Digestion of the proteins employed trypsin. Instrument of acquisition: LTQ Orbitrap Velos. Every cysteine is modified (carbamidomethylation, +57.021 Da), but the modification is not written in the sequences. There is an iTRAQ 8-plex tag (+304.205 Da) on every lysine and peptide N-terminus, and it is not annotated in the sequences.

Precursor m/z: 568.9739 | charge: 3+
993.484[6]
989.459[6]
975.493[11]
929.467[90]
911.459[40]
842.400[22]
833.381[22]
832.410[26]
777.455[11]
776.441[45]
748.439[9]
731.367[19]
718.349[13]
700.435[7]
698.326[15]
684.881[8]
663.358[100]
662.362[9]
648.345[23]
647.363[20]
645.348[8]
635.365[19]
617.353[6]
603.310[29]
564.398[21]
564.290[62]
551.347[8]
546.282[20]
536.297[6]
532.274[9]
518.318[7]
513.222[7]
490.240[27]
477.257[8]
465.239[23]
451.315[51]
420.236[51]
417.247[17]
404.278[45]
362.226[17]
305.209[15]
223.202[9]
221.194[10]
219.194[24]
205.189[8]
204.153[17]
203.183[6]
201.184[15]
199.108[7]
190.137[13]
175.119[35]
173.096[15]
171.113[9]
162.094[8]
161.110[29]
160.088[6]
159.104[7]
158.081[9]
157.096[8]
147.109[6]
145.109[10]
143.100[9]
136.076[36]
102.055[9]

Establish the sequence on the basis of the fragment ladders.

The precursor appears at m/z 568.9739 with charge 3+; its neutral mass is 1703.900 Da.

The y ladder begins at 19.018 (water plus a proton) and is read from the C-terminus:
y1 175.119: +156.101 = R
y3 417.247: +242.128 = maybe E + L/I; order not shown
y4 532.274: +115.027 = D
y5 603.310: +71.036 = A
y6 731.367: +128.057 = Q
y7 832.410: +101.043 = T
y8 929.467: +97.057 = P
Between the last y ion and the whole peptide (MH+): 775.44 = a stretch of undetermined residues

For the b series, read from the N-terminus and start from a proton (1.007):
b1 420.236: +419.229 = tentatively D, after taking off the terminal +304.21
b2 477.257: +57.021 = G
b3 564.290: +87.033 = S
b4 663.358: +99.068 = V
b5 776.441: +113.083 = L/I

These steps get as far as {419.229}GSVLPTQAD{242.128}R, leaving the gaps open. Each L may be isoleucine.

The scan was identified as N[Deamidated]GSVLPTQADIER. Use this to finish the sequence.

[iTRAQ8plex]-N[Deamidated] weighs 419.232, for the gap of 419.229.
IE weighs 242.127, for the gap of 242.128.
The whole peptide comes to 1703.900 Da, against 1703.900 measured.

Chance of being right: 99%
Labelled peaks: 102.055 = immonium E, 171.113 = internal PT-CO, 175.119 = y1, 199.108 = internal PT, 417.247 = y3, 420.236 = b1, 465.239 = y8^2, 477.257 = b2, 532.274 = y4, 536.297 = a3, 546.282 = b3-H2O, 564.290 = b3, 603.310 = y5, 635.365 = a4, 645.348 = b4-H2O, 663.358 = b4, 731.367 = y6, 776.441 = b5, 832.410 = y7, 911.459 = y8-H2O, 929.467 = y8